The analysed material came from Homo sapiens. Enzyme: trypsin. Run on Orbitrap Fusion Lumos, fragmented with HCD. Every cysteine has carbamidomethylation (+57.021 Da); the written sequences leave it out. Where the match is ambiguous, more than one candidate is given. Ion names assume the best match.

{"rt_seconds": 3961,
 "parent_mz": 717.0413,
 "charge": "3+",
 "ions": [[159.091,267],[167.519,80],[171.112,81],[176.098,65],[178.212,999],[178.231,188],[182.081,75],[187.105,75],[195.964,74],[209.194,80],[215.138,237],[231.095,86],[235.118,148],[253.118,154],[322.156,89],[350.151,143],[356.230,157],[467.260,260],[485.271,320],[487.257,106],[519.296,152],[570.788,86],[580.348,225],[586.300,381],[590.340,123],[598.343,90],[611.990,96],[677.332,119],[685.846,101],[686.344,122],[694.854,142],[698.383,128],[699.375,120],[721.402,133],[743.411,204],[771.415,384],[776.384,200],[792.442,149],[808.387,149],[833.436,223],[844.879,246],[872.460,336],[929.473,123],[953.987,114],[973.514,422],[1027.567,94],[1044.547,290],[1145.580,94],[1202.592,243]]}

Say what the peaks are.
y1 182.081; y2 253.118; y5 586.300; y7 771.415; y8 872.460; y9 973.514; y9 2+ 487.257; y10 1044.547; y11 1145.580; y13 2+ 694.854; y14 2+ 776.384; y16 2+ 953.987; b3 485.271; y13-H2O 2+ 685.846; y13-NH3 2+ 686.344; b3-H2O 467.260; b4-H2O 580.348; b5-H2O 743.411; a2 215.138; internal VA 171.112; internal PH 235.118; internal YW-CO 322.156; internal YW 350.151; internal LK(+114.04) 356.230; internal K(+114.04)IY 519.296; immonium W 159.091

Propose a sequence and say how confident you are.
ELK(+114.04)IYWGTATTGKPHVAY
Conf.: 0.99

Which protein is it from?
Tyrosine--tRNA ligase, cytoplasmic (YARS1, P54577), residues 35 to 52.